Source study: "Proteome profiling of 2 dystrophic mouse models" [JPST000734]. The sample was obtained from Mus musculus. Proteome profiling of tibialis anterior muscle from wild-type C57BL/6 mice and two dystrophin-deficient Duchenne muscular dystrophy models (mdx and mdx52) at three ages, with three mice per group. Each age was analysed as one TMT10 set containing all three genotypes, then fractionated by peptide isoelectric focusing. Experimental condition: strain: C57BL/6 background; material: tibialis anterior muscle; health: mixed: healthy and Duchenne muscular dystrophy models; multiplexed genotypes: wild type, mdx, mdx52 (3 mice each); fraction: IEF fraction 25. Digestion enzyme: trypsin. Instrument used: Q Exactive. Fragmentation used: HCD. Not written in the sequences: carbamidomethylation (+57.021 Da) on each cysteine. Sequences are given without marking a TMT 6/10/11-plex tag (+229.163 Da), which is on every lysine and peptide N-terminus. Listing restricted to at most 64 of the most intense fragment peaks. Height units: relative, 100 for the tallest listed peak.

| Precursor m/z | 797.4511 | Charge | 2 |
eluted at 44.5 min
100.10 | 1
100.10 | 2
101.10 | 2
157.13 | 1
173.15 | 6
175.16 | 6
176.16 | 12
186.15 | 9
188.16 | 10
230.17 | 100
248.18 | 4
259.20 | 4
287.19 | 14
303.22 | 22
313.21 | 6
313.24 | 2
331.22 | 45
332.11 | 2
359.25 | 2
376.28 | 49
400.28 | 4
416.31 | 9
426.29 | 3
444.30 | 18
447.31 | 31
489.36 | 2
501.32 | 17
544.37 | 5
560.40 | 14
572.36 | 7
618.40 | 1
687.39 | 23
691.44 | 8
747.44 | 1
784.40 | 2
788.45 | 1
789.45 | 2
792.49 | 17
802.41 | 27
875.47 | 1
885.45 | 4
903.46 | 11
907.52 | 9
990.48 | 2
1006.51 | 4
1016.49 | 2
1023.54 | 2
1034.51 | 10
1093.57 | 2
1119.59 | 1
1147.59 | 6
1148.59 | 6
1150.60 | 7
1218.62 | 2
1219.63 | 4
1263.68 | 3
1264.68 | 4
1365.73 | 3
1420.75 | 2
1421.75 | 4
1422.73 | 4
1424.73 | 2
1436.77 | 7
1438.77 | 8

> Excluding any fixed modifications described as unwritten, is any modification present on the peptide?
No, none to report.

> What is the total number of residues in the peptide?
Residues: 11.

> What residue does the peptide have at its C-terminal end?
Lysine (K).

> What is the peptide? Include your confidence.
TLGADDTMLAK
Est. probability: 99%

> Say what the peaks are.
230.17,cleaved tag
303.22,a1
331.22,b1
332.11,internal DDT
359.25,y1-NH3
376.28,y1
416.31,a2
426.29,b2-H2O
444.30,b2
447.31,y2
501.32,b3
544.37,a4
560.40,y3
572.36,b4
687.39,b5
691.44,y4
784.40,b6-H2O
788.45,parent-H2O^2+
792.49,y5
802.41,b6
875.47,a7
885.45,b7-H2O
903.46,b7
907.52,y6
1006.51,a8
1016.49,b8-H2O
1034.51,b8
1093.57,y8
1119.59,a9
1147.59,b9
1148.59,b9 iso1
1150.60,y9
1218.62,b10
1263.68,y10
1264.68,y10 iso1